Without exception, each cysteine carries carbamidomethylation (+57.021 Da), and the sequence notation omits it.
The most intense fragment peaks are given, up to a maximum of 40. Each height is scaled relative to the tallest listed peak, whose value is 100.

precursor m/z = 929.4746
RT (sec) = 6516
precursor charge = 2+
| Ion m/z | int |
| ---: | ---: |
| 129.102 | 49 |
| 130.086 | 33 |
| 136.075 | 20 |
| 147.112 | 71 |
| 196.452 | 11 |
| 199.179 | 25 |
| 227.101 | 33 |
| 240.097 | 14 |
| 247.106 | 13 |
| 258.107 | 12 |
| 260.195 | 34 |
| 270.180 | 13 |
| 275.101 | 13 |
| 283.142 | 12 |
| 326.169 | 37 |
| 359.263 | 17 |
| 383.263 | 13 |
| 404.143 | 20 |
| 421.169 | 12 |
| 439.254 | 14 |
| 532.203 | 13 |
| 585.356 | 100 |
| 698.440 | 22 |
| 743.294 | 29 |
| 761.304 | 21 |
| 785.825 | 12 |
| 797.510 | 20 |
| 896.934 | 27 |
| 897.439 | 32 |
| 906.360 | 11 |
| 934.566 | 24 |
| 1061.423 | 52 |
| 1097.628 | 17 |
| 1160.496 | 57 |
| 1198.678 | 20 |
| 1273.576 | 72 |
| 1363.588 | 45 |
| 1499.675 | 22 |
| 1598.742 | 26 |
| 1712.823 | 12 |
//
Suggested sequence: (-17.03)-QYEQQTYHVIPEVIK
How sure: 99%
Other candidates: none
Elemental formula: C86H128N20O26
Error: +2.0 ppm
Explained intensity: 82%
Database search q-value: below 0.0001
Protein match: Eukaryotic translation initiation factor 3 subunit L (EIF3L, A0A671XK34)
Position in protein: 42-56
Protein's organism: Sparus aurata
Observed mass: 1856.935 Da
Residues whose order the peaks leave open: Q1-Y2, P11-E12
Fragment matches:
  147.112 y1
  260.195 y2
  359.263 y3
  585.356 y5
  698.440 y6
  797.510 y7
  934.566 y8
  1097.628 y9
  1198.678 y10
  275.101 b2
  404.143 b3
  532.203 b4
  761.304 b6
  1061.423 b8
  1160.496 b9
  1273.576 b10
  1499.675 b12
  1598.742 b13
  129.102 y1-H2O
  130.086 y1-NH3
  743.294 b6-H2O
  906.360 b7-H2O
  247.106 a2
  227.101 internal PE
  240.097 internal EQ-H2O
  258.107 internal EQ
  326.169 internal PEV
  421.169 internal YEQ
  439.254 internal VIPE
  136.075 immonium Y

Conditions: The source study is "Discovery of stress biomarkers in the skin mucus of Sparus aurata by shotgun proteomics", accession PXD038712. Species of origin: Sparus aurata. Sample details: material: skin mucus; treatment: hypoxia. Proteins were cut into peptides with trypsin. Which instrument? Q Exactive.